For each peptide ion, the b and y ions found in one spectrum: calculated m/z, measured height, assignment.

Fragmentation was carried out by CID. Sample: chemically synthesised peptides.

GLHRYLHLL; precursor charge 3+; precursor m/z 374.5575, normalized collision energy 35
BEGIN PEAKS
132.102 / 11 = y1
171.113 / 6 = b2
232.640 / 5 = b4++
245.186 / 14 = y2
308.172 / 6 = b3
314.172 / 2 = b5++
329.700 / 1 = y5++
382.245 / 1 = y3
407.750 / 17 = y6++
439.243 / 100 = b7++
464.273 / 2 = b4
476.280 / 99 = y7++
495.329 / 70 = y4
532.822 / 1 = y8++
658.392 / 2 = y5
740.420 / 4 = b6
END PEAKS

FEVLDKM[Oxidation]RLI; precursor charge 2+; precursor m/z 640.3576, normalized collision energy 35
BEGIN PEAKS
245.186 / 2 = y2
277.118 / 49 = b2
338.712 / 5 = y5++
376.187 / 27 = b3
396.226 / 6 = y6++
401.287 / 7 = y3
452.768 / 13 = y7++
489.271 / 5 = b4
502.302 / 100 = y8++
518.268 / 38 = b8++
548.323 / 20 = y4
566.823 / 12 = y9++
574.810 / 58 = b9++
604.298 / 21 = b5
676.417 / 47 = y5
732.393 / 5 = b6
791.444 / 46 = y6
879.428 / 3 = b7
904.528 / 35 = y7
1003.597 / 14 = y8
END PEAKS

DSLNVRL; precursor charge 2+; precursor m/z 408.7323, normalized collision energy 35
BEGIN PEAKS
132.102 / 9 = y1
203.066 / 24 = b2
288.203 / 32 = y2
307.703 / 19 = y5++
316.150 / 13 = b3
343.185 / 13 = b6++
351.219 / 7 = y6++
387.271 / 31 = y3
430.193 / 12 = b4
501.314 / 100 = y4
529.262 / 10 = b5
614.398 / 57 = y5
685.363 / 22 = b6
END PEAKS

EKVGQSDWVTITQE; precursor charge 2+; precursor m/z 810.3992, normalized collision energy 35
BEGIN PEAKS
258.145 / 10 = b2
276.119 / 8 = y2
357.213 / 3 = b3
377.167 / 48 = y3
414.235 / 2 = b4
490.251 / 8 = y4
515.254 / 1 = b9++
542.293 / 4 = b5
565.777 / 3 = b10++
591.298 / 36 = y5
622.320 / 10 = b11++
629.325 / 9 = b6
672.843 / 14 = b12++
690.367 / 12 = y6
736.873 / 100 = b13++
744.352 / 15 = b7
745.878 / 14 = y13++
876.446 / 24 = y7
930.432 / 10 = b8
991.473 / 3 = y8
1029.500 / 48 = b9
1078.505 / 4 = y9
1130.548 / 23 = b10
1206.564 / 1 = y10
1243.632 / 81 = b11
1263.585 / 5 = y11
1344.679 / 35 = b12
1362.654 / 8 = y12
1472.738 / 1 = b13
END PEAKS

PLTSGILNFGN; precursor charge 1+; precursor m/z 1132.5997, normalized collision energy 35
BEGIN PEAKS
399.224 / 4 = b4
451.194 / 5 = y4
456.245 / 8 = b5
564.278 / 10 = y5
569.329 / 38 = b6
677.362 / 5 = y6
682.413 / 54 = b7
734.383 / 20 = y7
796.456 / 49 = b8
821.415 / 18 = y8
922.463 / 24 = y9
943.525 / 100 = b9
1000.546 / 27 = b10
1035.547 / 2 = y10
END PEAKS

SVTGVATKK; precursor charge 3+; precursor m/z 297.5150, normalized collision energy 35
BEGIN PEAKS
187.108 / 18 = b2
188.631 / 2 = y3++
224.150 / 2 = y4++
288.155 / 1 = b3
302.195 / 1 = y6++
352.719 / 100 = y7++
372.716 / 1 = b8++
376.255 / 2 = y3
402.253 / 2 = y8++
447.293 / 3 = y4
END PEAKS

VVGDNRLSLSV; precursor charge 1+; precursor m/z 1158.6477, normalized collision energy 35
BEGIN PEAKS
641.337 / 6 = b6
754.421 / 2 = b7
788.462 / 100 = y7
841.453 / 2 = b8
903.489 / 1 = y8
954.537 / 2 = b9
960.511 / 1 = y9
1041.569 / 7 = b10
1059.579 / 34 = y10
END PEAKS

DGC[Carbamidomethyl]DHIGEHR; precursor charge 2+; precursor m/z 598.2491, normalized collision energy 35
BEGIN PEAKS
175.119 / 4 = y1
312.178 / 18 = y2
333.086 / 2 = b3
374.696 / 10 = y6++
432.210 / 3 = y7++
441.220 / 4 = y3
442.664 / 2 = b8++
448.113 / 7 = b4
498.242 / 30 = y4
511.193 / 4 = b9++
512.225 / 2 = y8++
540.736 / 100 = y9++
585.172 / 12 = b5
611.326 / 15 = y5
698.256 / 18 = b6
748.385 / 17 = y6
755.278 / 5 = b7
863.412 / 6 = y7
884.320 / 20 = b8
1021.379 / 9 = b9
END PEAKS